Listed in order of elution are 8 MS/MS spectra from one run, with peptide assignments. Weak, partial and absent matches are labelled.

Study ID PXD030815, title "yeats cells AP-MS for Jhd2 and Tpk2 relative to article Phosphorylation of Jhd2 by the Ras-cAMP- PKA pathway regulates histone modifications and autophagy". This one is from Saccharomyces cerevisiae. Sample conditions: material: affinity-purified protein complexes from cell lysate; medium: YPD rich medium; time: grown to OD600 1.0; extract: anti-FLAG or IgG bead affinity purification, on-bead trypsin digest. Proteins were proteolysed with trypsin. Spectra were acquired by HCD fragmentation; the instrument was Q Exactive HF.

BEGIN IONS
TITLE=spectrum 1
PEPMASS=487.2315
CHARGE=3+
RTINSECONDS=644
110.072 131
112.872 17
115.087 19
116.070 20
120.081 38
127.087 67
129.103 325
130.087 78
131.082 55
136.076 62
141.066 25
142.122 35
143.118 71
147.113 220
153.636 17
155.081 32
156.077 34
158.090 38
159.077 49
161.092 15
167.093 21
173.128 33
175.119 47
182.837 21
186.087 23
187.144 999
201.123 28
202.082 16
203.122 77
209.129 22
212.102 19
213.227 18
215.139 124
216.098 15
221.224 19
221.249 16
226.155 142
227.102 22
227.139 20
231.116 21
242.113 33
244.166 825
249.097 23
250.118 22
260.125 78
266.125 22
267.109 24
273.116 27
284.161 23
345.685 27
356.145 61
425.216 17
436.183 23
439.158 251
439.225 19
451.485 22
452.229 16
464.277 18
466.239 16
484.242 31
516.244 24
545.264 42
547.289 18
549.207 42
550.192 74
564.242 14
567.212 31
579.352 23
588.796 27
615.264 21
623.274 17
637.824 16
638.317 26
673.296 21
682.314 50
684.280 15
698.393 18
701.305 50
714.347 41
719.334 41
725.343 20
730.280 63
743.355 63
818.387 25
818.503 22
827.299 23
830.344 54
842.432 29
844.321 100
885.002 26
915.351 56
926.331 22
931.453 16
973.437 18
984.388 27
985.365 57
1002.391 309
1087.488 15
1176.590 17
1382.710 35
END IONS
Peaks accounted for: {"y1 +K": 147.113, "y2 +P": 244.166, "y5 +EGD": 545.264, "y6 +H": 682.314, "y8 +YQ": 973.437, "y9 +N": 1087.488, "y11^2 +SA": 623.274, "b2 +TL": 215.139, "y1-H2O": 129.103, "y1-NH3": 130.087, "y2-H2O": 226.155, "y2-NH3": 227.139, "b3-H2O": 284.161, "a2": 187.144, "int(SA-CO)": 131.082, "int(SA-H2O)": 141.066, "int(SA)": 159.077, "int(LS-CO)": 173.128, "int(AN)": 186.087, "int(LS)": 201.123, "int(HE-H2O)": 249.097, "int(QH)": 266.125, "int(HE)": 267.109, "int(SANY)": 436.183, "int(HEGD)": 439.158, "H immonium": 110.072, "Y immonium": 136.076}
ID: TLSANYQHEGDPK
Conf.: firm, 99%
Mods: none | Formula: C62H94N18O23 | Calculated mass: 1458.6739 Da | Explained intensity: 58% | Bond coverage: 7 of 12 | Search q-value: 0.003 | Precursor neutral mass: 1458.673 Da

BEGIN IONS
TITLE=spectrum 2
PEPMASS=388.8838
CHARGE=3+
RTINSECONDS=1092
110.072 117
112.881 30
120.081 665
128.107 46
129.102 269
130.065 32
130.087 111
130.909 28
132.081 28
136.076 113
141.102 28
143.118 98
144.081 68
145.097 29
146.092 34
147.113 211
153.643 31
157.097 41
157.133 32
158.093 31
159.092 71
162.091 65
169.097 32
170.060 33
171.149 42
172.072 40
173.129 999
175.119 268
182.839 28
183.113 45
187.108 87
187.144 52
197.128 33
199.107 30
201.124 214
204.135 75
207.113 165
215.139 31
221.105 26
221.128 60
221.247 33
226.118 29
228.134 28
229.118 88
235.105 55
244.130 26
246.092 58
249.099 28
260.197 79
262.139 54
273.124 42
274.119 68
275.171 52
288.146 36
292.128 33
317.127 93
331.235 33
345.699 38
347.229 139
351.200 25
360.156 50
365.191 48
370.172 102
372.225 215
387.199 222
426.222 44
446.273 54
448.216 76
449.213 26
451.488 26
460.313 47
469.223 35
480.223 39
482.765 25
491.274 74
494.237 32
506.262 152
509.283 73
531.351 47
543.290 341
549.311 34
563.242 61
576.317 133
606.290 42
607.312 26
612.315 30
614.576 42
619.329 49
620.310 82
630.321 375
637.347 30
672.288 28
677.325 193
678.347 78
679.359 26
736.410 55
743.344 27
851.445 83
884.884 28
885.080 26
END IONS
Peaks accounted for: {"y1 +K": 147.113, "y2 +G": 204.135, "y3 +A": 275.171, "y4 +P": 372.225, "y5 +H": 509.283, "y6 +Q": 637.347, "y7 +V": 736.410, "y8 +D": 851.445, "y8^2": 426.222, "y9^2 +L": 482.765, "b2 +SL": 201.124, "y1-H2O": 129.102, "y1-NH3": 130.087, "y2-NH3": 187.108, "y6-NH3": 620.310, "b2-H2O": 183.113, "a2": 173.129, "int(PAG)": 226.118, "int(VQH)": 365.191, "int(DVQH)": 480.223, "H immonium": 110.072}
ID: SLLDVQHPAGK
Conf.: firm, 99%
Mods: none | Formula: C51H85N15O16 | Calculated mass: 1163.6299 Da | Explained intensity: 34% | Bond coverage: 9 of 10 | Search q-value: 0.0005 | Precursor neutral mass: 1163.630 Da

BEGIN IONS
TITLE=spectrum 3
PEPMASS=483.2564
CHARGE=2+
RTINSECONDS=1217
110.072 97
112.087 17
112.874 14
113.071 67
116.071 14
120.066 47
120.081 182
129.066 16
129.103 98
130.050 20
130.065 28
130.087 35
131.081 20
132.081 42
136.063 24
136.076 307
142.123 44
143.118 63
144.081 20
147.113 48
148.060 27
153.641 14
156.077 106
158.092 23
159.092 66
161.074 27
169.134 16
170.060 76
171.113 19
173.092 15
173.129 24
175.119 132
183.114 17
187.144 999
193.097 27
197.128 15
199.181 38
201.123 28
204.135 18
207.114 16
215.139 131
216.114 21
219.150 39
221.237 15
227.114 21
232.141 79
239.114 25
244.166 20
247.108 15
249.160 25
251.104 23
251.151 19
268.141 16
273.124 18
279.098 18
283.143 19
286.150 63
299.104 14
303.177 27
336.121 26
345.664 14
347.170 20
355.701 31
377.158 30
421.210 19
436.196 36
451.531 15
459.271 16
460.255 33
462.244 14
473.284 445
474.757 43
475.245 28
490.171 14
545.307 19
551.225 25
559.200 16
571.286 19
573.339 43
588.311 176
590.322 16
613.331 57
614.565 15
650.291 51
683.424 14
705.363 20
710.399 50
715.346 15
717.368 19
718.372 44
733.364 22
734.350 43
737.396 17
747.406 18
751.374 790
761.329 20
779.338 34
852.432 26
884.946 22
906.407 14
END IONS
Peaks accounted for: {"y1 +R": 175.119, "y2 +G": 232.141, "y3 +A": 303.177, "y6 +YER": 751.374, "b2 +TI": 215.139, "y1-NH3": 158.092, "y3-NH3": 286.150, "y5-NH3": 571.286, "y6-H2O": 733.364, "y6-NH3": 734.350, "b2-H2O": 197.128, "a2": 187.144, "int(AG)": 129.066, "R-NH3 immonium": 112.087, "Y immonium": 136.076}
ID: TIYERAGR
Conf.: good, 85%
Mods: none | Formula: C41H68N14O13 | Calculated mass: 964.5090 Da | Explained intensity: 45% | Bond coverage: 4 of 7 | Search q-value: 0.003 | Precursor neutral mass: 964.498 Da

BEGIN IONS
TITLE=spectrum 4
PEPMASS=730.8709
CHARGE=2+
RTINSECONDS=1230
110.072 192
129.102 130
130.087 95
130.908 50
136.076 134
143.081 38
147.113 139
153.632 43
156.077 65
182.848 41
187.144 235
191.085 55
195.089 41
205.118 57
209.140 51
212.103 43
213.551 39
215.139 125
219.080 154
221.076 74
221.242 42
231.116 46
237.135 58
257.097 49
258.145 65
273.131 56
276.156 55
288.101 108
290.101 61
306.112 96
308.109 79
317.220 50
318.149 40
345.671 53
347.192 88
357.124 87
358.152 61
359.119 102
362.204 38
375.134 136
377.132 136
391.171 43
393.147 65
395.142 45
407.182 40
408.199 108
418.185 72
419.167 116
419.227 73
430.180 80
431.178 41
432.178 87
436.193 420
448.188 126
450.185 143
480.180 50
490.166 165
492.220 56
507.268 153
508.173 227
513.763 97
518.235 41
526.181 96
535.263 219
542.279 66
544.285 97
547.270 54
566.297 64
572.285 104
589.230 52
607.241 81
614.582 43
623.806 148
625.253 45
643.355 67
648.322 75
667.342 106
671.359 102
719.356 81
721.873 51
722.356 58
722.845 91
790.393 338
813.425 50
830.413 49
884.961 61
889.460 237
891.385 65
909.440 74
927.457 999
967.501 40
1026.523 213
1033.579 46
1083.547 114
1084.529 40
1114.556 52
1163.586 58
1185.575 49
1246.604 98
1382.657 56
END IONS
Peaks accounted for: {"y1 +K": 147.113, "y2 +E": 276.156, "y3 +A": 347.192, "y5 +AE": 547.270, "y6 +T": 648.322, "y7 +A": 719.356, "y8 +A": 790.393, "y9 +V": 889.460, "y10 +H": 1026.523, "y10^2": 513.763, "y11 +G": 1083.547, "y11^2": 542.279, "y12 +Y": 1246.604, "y12^2": 623.806, "b2 +TL": 215.139, "b5 +YGH": 572.285, "b6 +V": 671.359, "b8 +AA": 813.425, "b11 +TAE": 1114.556, "b12 +A": 1185.575, "y1-H2O": 129.102, "y1-NH3": 130.087, "y2-H2O": 258.145, "b10-H2O": 967.501, "a2": 187.144, "a5": 544.285, "a6": 643.355, "prec-H2O^2": 721.873, "prec-NH3^2": 722.356, "int(YGH)": 358.152, "H immonium": 110.072, "Y immonium": 136.076}
ID: TLYGHVAATAEAEK
Conf.: firm, 99%
Mods: none | Formula: C64H101N17O22 | Calculated mass: 1459.7307 Da | Explained intensity: 35% | Bond coverage: 11 of 13 | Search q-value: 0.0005 | Precursor neutral mass: 1459.727 Da

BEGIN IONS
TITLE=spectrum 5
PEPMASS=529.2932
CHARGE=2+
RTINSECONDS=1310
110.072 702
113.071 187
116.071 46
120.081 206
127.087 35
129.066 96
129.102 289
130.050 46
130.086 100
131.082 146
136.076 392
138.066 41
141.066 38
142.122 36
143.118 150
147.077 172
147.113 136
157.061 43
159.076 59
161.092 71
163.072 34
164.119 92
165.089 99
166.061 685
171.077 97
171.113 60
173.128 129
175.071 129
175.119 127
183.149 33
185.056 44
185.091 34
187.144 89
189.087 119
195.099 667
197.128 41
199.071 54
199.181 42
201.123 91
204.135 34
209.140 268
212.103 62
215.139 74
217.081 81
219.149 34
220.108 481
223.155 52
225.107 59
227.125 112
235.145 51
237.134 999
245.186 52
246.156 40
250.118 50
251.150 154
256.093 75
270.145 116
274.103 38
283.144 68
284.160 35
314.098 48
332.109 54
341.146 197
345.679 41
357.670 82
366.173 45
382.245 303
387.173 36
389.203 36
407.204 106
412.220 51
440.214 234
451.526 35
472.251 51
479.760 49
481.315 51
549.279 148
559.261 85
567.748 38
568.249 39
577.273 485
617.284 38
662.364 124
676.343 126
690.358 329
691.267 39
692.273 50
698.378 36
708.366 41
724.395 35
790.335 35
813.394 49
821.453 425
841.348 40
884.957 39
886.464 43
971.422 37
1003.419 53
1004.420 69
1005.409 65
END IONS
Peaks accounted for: {"y2 +LL": 245.186, "y3 +H": 382.245, "y4 +V": 481.315, "y6 +NE": 724.395, "y7 +P": 821.453, "y8^2 +H": 479.760, "b2 +VH": 237.134, "b5 +PNE": 577.273, "b6 +V": 676.343, "b7 +H": 813.394, "b7^2": 407.204, "b5-H2O": 559.261, "a2": 209.140, "a5": 549.279, "int(PNE)": 341.146, "int(PNEV)": 440.214, "int(PNEVHL)": 690.358, "H immonium": 110.072}
ID: VHPNEVHLL
Conf.: firm, 98%
Mods: none | Formula: C48H76N14O13 | Calculated mass: 1056.5716 Da | Explained intensity: 37% | Bond coverage: 6 of 8 | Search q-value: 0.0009 | Precursor neutral mass: 1056.572 Da

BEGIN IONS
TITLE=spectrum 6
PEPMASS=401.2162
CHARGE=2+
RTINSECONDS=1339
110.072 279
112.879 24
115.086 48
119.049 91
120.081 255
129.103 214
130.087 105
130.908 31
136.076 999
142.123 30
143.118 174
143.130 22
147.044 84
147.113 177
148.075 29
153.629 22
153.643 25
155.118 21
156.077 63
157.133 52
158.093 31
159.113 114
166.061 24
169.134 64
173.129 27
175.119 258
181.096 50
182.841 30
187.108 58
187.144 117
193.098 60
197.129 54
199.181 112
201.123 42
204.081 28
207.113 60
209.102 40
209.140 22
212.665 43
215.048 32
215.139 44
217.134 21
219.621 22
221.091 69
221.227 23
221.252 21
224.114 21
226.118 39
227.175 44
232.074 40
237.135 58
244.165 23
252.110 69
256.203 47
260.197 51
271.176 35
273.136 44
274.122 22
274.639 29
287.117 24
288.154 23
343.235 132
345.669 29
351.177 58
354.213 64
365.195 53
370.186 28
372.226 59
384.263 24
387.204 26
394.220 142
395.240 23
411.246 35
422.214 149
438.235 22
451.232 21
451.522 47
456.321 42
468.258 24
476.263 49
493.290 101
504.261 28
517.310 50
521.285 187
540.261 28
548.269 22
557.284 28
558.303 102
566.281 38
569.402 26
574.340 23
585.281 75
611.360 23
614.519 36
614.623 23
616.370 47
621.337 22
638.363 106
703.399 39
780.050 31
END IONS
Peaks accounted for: {"y3 +HVV": 354.213, "y4 +N": 468.258, "y6 +GL": 638.363, "b2 +YG": 221.091, "b5 +LNH": 585.281, "y4-NH3": 451.232, "y4-NH3^2": 226.118, "y6-NH3": 621.337, "a2": 193.098, "a5": 557.284, "int(NHV)": 351.177, "int(LNH)": 365.195, "int(GLNH)": 422.214, "H immonium": 110.072, "Y immonium": 136.076}
ID: YGLNHVV
Conf.: fair, 65%
Precursor neutral mass: 800.418 Da

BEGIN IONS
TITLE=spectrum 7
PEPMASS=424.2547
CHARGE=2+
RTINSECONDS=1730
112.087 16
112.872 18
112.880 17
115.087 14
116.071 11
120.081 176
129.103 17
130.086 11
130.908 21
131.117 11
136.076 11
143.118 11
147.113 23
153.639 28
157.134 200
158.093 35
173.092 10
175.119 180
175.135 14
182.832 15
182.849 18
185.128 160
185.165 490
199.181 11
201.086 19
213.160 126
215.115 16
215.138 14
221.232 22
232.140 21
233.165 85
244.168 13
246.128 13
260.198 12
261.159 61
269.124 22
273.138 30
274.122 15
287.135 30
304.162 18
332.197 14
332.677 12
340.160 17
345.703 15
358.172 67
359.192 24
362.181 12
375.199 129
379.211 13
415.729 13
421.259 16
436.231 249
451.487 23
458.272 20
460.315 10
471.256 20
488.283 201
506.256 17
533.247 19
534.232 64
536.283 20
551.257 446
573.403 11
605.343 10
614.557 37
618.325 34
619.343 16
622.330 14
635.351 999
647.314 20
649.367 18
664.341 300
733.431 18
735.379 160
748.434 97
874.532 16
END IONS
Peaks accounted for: {"y1 +R": 175.119, "y2 +E": 304.162, "y3 +A": 375.199, "y4 +L": 488.283, "y5 +F": 635.351, "y6 +I": 748.434, "b2 +VI": 213.160, "y1-NH3": 158.093, "y2-NH3": 287.135, "y3-NH3": 358.172, "y4-NH3": 471.256, "y5-NH3": 618.325, "a2": 185.165, "int(LA-CO)": 157.134, "int(AE-CO)": 173.092, "int(LA)": 185.128, "int(AE)": 201.086, "int(IF-CO)": 233.165, "int(IF)": 261.159, "int(FLA)": 332.197, "R-NH3 immonium": 112.087, "F immonium": 120.081}
ID: VIFLAER
Conf.: firm, 99%
Mods: none | Formula: C40H66N10O10 | Calculated mass: 846.4963 Da | Explained intensity: 61% | Bond coverage: 6 of 6 | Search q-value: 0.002 | Precursor neutral mass: 846.495 Da

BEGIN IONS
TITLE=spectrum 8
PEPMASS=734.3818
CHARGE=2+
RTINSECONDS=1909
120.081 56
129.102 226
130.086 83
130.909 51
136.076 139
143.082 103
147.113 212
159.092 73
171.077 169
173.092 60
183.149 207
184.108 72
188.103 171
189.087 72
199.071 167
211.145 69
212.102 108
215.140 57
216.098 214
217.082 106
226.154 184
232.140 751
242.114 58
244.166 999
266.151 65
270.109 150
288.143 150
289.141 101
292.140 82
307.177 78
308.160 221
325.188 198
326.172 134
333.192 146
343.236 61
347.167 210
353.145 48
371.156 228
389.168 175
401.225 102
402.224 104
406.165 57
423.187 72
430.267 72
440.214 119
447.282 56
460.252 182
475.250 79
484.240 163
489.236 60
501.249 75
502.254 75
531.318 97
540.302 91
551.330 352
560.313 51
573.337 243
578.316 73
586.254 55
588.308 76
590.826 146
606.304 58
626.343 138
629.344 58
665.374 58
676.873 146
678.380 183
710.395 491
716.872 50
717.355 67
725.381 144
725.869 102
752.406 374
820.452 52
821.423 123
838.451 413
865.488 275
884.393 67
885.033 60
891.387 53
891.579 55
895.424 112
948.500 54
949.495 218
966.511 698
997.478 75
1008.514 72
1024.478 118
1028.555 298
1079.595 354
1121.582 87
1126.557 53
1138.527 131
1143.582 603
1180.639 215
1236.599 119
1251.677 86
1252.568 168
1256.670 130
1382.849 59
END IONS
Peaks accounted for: {"y1 +K": 147.113, "y4 +PH[Carbamidomethyl]I": 551.330, "y5 +N": 665.374, "y6 +S": 752.406, "y7 +L": 865.488, "y8 +Y": 1028.555, "y9 +D": 1143.582, "y10 +I": 1256.670, "b2 +NP": 212.102, "b3 +I": 325.188, "b4 +D": 440.214, "y1-H2O": 129.102, "y1-NH3": 130.086, "y9-NH3": 1126.557, "b3-H2O": 307.177, "b3-NH3": 308.160, "b4-NH3": 423.187, "b5-NH3": 586.254, "a2": 184.108, "prec-H2O^2": 725.381, "prec-NH3^2": 725.869, "int(PID)": 326.172, "int(PIDY)": 489.236, "Y immonium": 136.076}
ID: NPIDYLSNPH[Carbamidomethyl]IK
Conf.: fair, 70%
Precursor neutral mass: 1466.749 Da